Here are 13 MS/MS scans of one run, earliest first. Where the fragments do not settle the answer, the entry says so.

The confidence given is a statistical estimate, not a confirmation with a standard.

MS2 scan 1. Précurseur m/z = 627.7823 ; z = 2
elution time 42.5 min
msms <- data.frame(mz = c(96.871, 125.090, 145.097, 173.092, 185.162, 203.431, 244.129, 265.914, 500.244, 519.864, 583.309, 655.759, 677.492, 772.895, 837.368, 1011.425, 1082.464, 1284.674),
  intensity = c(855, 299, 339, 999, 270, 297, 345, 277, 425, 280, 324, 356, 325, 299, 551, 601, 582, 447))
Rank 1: TAASSTSSSN[Deamidated]ANR - 0.50 or TAASSTSSSNAN[Deamidated]R - 0.20 or other - 0.30
Same sequence; the site is what is uncertain.
Matched peaks (best match): 837.37 y8; 1011.43 y10; 1082.46 y11; 173.09 b2; 244.13 b3; 145.10 a2

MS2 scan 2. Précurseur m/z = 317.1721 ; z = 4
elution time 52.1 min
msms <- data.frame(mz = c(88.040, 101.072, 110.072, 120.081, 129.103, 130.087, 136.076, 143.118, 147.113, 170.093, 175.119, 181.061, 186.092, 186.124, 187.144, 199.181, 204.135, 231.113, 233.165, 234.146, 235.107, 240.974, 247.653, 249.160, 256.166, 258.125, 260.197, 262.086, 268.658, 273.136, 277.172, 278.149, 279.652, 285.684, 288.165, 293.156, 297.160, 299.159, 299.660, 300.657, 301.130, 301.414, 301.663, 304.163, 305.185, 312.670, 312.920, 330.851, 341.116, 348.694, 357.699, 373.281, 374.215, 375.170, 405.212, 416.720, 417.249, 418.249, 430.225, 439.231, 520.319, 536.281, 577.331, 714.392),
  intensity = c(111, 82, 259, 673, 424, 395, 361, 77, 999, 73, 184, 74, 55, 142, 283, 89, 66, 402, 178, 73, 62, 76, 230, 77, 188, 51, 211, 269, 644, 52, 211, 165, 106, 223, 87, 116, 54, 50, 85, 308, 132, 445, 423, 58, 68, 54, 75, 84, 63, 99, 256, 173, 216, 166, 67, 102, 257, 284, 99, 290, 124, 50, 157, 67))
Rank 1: QFIYHSK[Carbamidomethyl]ASK - 0.60 or QFIYH[Carbamidomethyl]SKASK - 0.15 or other - 0.25
Same sequence; the site is what is uncertain.
Matched peaks (best match): 147.11 y1; 234.15 y2; 305.19 y3; 577.33 y5; 714.39 y6; 357.70 y6^2; 439.23 y7^2; 293.16 y7^3; 330.85 y8^3; 129.10 y1-H2O; 130.09 y1-NH3; 348.69 y6-H2O^2; 430.23 y7-H2O^2; 258.13 b2-H2O; 101.07 a1; 312.67 precursor-H2O^4; 110.07 imm. H; 120.08 imm. F; 136.08 imm. Y; 312.92 precursor-H2O^4 13C

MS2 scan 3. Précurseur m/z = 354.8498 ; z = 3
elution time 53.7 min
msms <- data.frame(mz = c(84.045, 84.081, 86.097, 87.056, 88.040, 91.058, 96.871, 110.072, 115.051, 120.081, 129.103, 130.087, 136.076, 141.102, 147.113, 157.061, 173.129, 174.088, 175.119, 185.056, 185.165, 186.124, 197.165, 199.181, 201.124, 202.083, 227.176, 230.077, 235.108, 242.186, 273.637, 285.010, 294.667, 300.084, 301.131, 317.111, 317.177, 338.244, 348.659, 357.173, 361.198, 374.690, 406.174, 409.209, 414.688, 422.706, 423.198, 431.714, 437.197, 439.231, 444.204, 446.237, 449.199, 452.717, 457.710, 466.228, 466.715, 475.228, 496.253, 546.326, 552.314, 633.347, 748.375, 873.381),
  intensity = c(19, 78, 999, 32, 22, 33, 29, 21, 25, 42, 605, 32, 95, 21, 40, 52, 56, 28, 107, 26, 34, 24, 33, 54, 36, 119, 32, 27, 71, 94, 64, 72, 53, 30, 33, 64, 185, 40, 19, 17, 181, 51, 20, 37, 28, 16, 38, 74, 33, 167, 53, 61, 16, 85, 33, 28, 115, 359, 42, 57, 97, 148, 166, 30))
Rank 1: ISNDSK[Carbamidomethyl]WR - 0.75 or other - 0.25
Matched peaks: 175.12 y1; 361.20 y2; 633.35 y4; 317.18 y4^2; 748.38 y5; 374.69 y5^2; 431.71 y6^2; 475.23 y7^2; 201.12 b2; 422.71 y6-H2O^2; 423.20 y6-NH3^2; 466.23 y7-H2O^2; 466.72 y7-NH3^2; 173.13 a2; 174.09 internal SN-CO; 202.08 internal SN; 230.08 internal ND; 317.11 internal SND; 86.10 imm. L/I; 87.06 imm. N; 88.04 imm. D

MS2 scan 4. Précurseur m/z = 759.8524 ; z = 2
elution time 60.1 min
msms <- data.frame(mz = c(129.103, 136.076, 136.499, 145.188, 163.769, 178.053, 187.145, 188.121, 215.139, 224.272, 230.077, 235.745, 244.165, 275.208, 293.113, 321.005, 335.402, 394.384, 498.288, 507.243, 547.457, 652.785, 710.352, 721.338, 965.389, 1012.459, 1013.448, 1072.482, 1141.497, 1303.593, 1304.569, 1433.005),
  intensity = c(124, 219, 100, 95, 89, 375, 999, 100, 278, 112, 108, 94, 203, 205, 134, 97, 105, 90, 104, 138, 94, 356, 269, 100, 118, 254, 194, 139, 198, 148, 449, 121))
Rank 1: TIYEYQESN[Deamidated]DKK - 0.80 or other - 0.20
Matched peaks: 275.21 y2; 721.34 y6; 1012.46 y8; 1141.50 y9; 1304.57 y10; 652.79 y10^2; 215.14 b2; 507.24 b4; 129.10 y1-H2O; 187.15 a2; 293.11 internal YE; 136.08 imm. Y

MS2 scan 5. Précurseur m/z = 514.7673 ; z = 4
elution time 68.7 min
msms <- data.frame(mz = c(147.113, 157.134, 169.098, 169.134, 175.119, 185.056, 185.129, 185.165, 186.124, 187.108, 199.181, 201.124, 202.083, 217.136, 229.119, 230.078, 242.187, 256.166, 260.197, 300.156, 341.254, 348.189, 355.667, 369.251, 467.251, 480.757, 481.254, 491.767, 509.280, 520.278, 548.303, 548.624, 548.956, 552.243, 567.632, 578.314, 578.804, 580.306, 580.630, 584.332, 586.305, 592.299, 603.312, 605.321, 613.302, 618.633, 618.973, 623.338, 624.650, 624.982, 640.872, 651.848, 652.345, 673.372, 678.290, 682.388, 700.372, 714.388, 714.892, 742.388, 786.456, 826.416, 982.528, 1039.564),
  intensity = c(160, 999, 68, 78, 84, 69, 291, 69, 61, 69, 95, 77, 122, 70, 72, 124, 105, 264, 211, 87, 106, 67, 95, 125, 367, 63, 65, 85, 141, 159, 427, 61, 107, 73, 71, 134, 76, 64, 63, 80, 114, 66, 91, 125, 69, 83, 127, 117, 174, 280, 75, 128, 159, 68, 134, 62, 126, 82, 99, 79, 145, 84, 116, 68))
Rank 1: ALDNSQM[Oxidation]IKPSLH[Carbamidomethyl]SLSNK - 0.70 or other - 0.30
Matched peaks: 147.11 y1; 348.19 y3; 548.30 y5; 742.39 y6; 1039.56 y9; 520.28 y9^2; 584.33 y10^2; 640.87 y11^2; 714.39 y12^2; 586.31 y15^3; 624.65 y16^3; 185.13 b2; 300.16 b3; 682.39 y12-CH4SO^2; 592.30 b11-H2O^2; 157.13 a2; 624.98 y16^3 13C; 714.89 y12^2 13C

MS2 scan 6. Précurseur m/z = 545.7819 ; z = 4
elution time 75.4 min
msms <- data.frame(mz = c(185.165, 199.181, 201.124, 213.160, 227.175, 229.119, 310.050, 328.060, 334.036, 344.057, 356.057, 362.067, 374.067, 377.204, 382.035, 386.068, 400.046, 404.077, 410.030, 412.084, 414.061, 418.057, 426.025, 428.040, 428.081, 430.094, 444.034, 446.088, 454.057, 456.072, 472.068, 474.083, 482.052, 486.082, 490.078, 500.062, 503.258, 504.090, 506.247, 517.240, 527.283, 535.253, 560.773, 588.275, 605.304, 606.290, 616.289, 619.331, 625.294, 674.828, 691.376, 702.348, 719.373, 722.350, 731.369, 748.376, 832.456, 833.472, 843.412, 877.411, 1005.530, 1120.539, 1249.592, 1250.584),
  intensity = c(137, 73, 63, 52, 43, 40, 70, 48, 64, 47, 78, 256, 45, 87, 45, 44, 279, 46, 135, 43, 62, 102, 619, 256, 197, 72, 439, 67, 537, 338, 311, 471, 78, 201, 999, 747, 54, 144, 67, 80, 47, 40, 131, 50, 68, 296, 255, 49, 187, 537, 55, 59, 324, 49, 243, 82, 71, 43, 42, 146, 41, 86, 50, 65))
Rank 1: KYQN[Deamidated]AIIVEDKEELETEK - 0.80 or KYQ[Deamidated]NAIIVEDKEELETEK - 0.15
Same sequence; the site is what is uncertain.
Matched peaks (best match): 377.20 y3; 506.25 y4; 619.33 y5; 748.38 y6; 877.41 y7; 503.26 y8^2; 1120.54 y9; 560.77 y9^2; 1249.59 y10; 625.29 y10^2; 674.83 y11^2; 731.37 y12^2; 535.25 b4; 606.29 b5; 719.37 b6; 832.46 b7; 616.29 y10-H2O^2; 517.24 b4-H2O; 588.28 b5-H2O; 702.35 b6-NH3; 691.38 a6

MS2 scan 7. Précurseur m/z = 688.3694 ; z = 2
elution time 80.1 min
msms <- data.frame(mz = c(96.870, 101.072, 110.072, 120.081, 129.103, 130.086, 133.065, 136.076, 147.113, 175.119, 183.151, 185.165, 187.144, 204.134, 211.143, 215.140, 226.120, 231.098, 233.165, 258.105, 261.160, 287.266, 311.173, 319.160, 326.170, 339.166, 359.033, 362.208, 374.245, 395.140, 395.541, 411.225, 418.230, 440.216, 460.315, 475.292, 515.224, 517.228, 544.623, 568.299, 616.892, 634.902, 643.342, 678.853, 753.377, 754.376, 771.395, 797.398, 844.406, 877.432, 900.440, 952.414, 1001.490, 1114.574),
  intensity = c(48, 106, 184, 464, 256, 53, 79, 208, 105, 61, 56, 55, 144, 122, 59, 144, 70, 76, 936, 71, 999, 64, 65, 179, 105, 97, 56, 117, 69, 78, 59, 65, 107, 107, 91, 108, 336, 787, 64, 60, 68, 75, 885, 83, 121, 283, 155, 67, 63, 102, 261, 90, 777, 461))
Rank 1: LFITEQPQVDGK selected as M+1 - 0.99
Order not fixed by the main ion series: L1-F2, P7-Q8
Matched peaks: 147.11 y1; 204.13 y2; 319.16 y3; 418.23 y4; 643.34 y6; 771.40 y7; 900.44 y8; 1001.49 y9; 1114.57 y10; 261.16 b2; 374.25 b3; 475.29 b4; 129.10 y1-H2O; 130.09 y1-NH3; 754.38 y7-NH3; 233.17 a2; 187.14 internal IT-CO; 215.14 internal IT; 226.12 internal QP; 231.10 internal TE; 362.21 internal FIT; 440.22 internal PQVD; 101.07 imm. Q; 120.08 imm. F

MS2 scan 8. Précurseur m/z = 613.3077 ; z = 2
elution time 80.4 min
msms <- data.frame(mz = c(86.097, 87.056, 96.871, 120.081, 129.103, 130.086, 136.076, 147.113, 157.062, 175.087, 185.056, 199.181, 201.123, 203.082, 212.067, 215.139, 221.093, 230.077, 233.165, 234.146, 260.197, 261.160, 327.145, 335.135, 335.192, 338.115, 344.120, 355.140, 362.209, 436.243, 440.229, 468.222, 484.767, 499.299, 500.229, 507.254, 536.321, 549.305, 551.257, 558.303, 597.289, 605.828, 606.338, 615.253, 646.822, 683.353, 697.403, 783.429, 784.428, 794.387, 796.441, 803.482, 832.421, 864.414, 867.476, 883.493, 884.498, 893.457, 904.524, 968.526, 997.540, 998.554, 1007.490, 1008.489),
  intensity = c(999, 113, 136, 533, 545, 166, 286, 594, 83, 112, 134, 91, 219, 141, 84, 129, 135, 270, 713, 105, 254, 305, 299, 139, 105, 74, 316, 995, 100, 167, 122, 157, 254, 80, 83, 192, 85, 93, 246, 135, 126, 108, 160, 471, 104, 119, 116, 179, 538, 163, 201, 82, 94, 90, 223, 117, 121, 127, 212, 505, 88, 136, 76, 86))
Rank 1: NN[Deamidated]NVSFLTTSK - 0.65 or N[Deamidated]NNVSFLTTSK - 0.25 or NNN[Deamidated]VSFLTTSK - 0.10
Same sequence; the site is what is uncertain.
Matched peaks (best match): 147.11 y1; 234.15 y2; 335.19 y3; 436.24 y4; 783.43 y7; 230.08 b2; 344.12 b3; 129.10 y1-H2O; 130.09 y1-NH3; 212.07 b2-H2O; 87.06 a1; 362.21 internal FLT; 86.10 imm. L/I; 120.08 imm. F

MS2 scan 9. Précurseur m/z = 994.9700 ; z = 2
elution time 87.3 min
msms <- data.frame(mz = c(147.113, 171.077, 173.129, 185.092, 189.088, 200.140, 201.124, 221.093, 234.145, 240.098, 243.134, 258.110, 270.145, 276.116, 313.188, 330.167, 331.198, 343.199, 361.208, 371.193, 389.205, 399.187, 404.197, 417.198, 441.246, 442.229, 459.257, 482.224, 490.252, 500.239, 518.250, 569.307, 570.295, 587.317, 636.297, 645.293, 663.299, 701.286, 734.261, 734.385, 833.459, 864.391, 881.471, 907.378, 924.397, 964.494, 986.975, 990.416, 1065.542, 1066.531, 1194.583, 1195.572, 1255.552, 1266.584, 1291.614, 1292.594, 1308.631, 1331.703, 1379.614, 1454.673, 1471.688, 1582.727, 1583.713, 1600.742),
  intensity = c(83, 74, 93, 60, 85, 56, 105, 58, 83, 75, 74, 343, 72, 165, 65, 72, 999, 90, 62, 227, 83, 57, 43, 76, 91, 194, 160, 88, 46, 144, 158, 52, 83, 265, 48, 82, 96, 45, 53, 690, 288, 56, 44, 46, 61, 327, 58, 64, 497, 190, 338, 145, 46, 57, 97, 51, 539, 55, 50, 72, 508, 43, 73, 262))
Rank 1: TSSLEYNETMVFQQPSK - 0.99
Order not fixed by the main ion series: T1-S2
Matched peaks: 147.11 y1; 234.15 y2; 331.20 y3; 459.26 y4; 587.32 y5; 734.39 y6; 833.46 y7; 964.49 y8; 1065.54 y9; 1194.58 y10; 1308.63 y11; 1471.69 y12; 1600.74 y13; 189.09 b2; 276.12 b3; 389.21 b4; 518.25 b5; 924.40 b8; 1255.55 b11; 313.19 y3-H2O; 441.25 y4-H2O; 442.23 y4-NH3; 569.31 y5-H2O; 570.30 y5-NH3; 1291.61 y11-NH3; 1454.67 y12-NH3; 1582.73 y13-H2O; 1583.71 y13-NH3; 171.08 b2-H2O; 258.11 b3-H2O; 371.19 b4-H2O; 500.24 b5-H2O; 663.30 b6-H2O; 907.38 b8-NH3; 361.21 a4; 490.25 a5; 173.13 internal SL-CO; 185.09 internal PS; 201.12 internal SL; 243.13 internal LE; 330.17 internal SLE; 404.20 internal FQQ; 417.20 internal SSLE

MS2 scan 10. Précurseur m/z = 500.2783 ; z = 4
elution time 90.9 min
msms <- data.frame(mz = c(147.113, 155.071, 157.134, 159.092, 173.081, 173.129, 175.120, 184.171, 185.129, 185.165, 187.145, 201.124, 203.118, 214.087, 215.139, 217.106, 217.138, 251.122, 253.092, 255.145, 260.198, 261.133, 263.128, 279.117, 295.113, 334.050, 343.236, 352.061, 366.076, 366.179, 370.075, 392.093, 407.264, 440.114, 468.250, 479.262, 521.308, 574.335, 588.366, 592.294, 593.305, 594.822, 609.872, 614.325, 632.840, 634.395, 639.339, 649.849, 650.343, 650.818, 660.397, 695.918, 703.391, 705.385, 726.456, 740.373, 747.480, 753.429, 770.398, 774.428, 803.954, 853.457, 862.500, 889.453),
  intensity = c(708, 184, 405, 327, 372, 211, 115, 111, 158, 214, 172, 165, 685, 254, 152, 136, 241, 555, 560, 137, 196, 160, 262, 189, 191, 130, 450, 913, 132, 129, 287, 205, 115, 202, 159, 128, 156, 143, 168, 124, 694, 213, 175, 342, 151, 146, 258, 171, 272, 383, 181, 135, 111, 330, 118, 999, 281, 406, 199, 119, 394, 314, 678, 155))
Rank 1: FMITDATGKH[Carbamidomethyl]INVGIPVK - 0.35 or FMITDATGK[Carbamidomethyl]HINVGIPVK - 0.35 or other - 0.30
Same sequence; the site is what is uncertain.
Matched peaks (best match): 147.11 y1; 343.24 y3; 726.46 y7; 609.87 y11^2; 660.40 y12^2; 695.92 y13^2; 753.43 y14^2; 803.95 y15^2; 279.12 b2; 251.12 a2

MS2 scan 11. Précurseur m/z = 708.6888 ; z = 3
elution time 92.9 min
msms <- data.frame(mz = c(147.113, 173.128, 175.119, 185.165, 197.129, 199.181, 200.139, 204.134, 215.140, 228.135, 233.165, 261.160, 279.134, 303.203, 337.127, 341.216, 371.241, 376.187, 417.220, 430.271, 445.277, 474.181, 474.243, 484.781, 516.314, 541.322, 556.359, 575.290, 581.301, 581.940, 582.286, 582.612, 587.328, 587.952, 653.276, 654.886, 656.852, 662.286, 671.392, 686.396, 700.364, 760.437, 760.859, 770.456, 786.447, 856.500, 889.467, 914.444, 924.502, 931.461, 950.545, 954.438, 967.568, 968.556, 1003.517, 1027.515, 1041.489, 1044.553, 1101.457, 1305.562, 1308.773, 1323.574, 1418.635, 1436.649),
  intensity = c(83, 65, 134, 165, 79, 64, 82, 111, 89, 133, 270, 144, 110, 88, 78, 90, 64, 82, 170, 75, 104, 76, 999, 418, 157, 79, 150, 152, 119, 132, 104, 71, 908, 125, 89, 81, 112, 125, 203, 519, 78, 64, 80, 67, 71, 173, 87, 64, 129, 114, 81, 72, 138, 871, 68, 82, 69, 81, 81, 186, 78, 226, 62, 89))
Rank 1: ELM[Oxidation]EFHSQTFGIVIGGANR selected as M+2 - 0.90
Order not fixed by the main ion series: E1-F10, G16-N18
Matched peaks: 175.12 y1; 417.22 y4; 474.24 y5; 587.33 y6; 686.40 y7; 856.50 y9; 1323.57 b11; 662.29 b11^2; 1436.65 b12; 931.46 y17-H2O^2; 954.44 b8-CH4SO; 1101.46 b9-H2O; 1305.56 b11-H2O; 653.28 b11-H2O^2; 1418.64 b12-H2O; 215.14 a2; 228.14 internal IGG

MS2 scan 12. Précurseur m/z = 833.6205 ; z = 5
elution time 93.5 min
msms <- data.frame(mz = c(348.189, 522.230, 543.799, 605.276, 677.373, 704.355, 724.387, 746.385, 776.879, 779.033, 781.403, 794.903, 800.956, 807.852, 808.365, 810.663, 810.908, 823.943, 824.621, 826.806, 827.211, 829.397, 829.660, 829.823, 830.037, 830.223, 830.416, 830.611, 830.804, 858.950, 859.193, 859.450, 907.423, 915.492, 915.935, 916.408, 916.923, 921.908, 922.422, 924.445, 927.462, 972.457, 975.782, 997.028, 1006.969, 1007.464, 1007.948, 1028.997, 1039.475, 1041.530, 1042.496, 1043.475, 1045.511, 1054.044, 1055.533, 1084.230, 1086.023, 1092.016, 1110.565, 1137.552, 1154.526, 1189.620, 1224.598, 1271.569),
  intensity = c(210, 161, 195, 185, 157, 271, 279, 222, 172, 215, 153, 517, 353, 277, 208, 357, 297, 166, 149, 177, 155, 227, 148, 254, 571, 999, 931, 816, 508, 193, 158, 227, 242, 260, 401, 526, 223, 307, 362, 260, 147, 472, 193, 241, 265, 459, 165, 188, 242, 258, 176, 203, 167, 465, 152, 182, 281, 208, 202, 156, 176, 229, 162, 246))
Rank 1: RNDATNNQELDKNSTELLNYLKPKPLNDGYENISNK selected as M+1 - 0.90
Order not fixed by the main ion series: R1-E9, L10-D11, K12-L17, K24-N27, G29-Y30, E31-I33, S34-K36
Matched peaks: 348.19 y3; 704.36 y6; 924.45 y8; 1039.48 y9; 746.39 y13^2; 794.90 y14^2; 858.95 y15^2; 915.49 y16^2; 997.03 y17^2; 1054.04 y18^2; 522.23 b9^2; 1271.57 b11; 972.46 b17^2; 1029.00 b18^2; 1086.02 b19^2; 907.42 y8-NH3; 829.82 precursor-H2O^5; 1041.53 precursor^4; 859.45 y15^2 13C

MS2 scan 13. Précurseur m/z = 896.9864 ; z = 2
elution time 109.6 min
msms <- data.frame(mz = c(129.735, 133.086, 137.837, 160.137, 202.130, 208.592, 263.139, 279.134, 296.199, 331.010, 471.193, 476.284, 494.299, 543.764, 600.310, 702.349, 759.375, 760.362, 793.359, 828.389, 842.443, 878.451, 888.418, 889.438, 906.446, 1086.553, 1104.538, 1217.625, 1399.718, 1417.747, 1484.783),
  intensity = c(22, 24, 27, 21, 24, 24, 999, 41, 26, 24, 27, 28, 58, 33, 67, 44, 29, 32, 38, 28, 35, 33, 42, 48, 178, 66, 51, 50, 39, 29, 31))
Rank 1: LGAEM[Oxidation]LAGFPTLLSLPF - 0.90
Order not fixed by the main ion series: L1-A7, P10-T11, L13-S14, P16-F17
Matched peaks: 263.14 y2; 702.35 b7; 759.38 b8; 906.45 b9; 1104.54 b11; 1217.63 b12; 1417.75 b14; 842.44 b9-CH4SO; 888.42 b9-H2O; 1399.72 b14-H2O; 878.45 a9

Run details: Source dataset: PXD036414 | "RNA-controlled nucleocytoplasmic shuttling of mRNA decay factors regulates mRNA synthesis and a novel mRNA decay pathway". This one is from Saccharomyces cerevisiae. Recorded for this sample: treatment: anti-FLAG pull-down (bait Xrn1-FLAG); extract: SDS-PAGE in-gel tryptic digest. Proteolytic enzyme: trypsin. Recorded with HCD fragmentation (instrument: Q Exactive).